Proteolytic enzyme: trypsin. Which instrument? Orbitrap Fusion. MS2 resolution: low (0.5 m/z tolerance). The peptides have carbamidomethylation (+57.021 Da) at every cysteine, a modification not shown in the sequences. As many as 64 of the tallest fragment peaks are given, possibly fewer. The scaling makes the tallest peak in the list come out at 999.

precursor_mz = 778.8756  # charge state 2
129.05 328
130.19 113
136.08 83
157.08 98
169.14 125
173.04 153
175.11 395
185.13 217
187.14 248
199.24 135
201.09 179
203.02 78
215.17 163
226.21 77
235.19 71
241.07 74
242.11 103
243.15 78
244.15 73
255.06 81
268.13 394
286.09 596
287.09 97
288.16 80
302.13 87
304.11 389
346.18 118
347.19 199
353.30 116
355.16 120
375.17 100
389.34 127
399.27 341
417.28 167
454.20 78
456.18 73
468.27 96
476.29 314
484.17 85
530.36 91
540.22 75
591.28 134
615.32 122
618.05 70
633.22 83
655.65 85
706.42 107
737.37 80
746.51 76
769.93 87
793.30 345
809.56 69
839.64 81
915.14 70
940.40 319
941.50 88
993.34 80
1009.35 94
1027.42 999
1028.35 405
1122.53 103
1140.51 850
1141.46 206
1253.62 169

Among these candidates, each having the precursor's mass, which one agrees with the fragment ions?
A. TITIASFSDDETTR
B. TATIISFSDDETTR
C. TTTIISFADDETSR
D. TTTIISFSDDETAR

TTTIISFSDDETAR, listed as D. Matched ions (b and y): 2 for A, 2 for B, 10 for C and 14 for D.

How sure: confident
Labelled peaks: y1-H2O+ = 157.08 | y1+ or a2+ = 175.11 | b2-H2O+ = 185.13 | b2+ = 203.02 | b3-H2O+ = 286.09 | b3+ = 304.11 | y3+ = 347.19 | b4-H2O+ = 399.27 | b4+ = 417.28 | y4+ = 476.29 | b5+ = 530.36 | y5+ = 591.28 | y6+ = 706.42 | b7-H2O+ = 746.51 | precursor-H2O++ = 769.93 | y7+ = 793.30 | y8+ = 940.40 | y8+ isotope = 941.50 | y9+ = 1027.42 | y9+ isotope = 1028.35 | y10-H2O+ = 1122.53 | y10+ = 1140.51 | y10+ isotope = 1141.46 | y11+ = 1253.62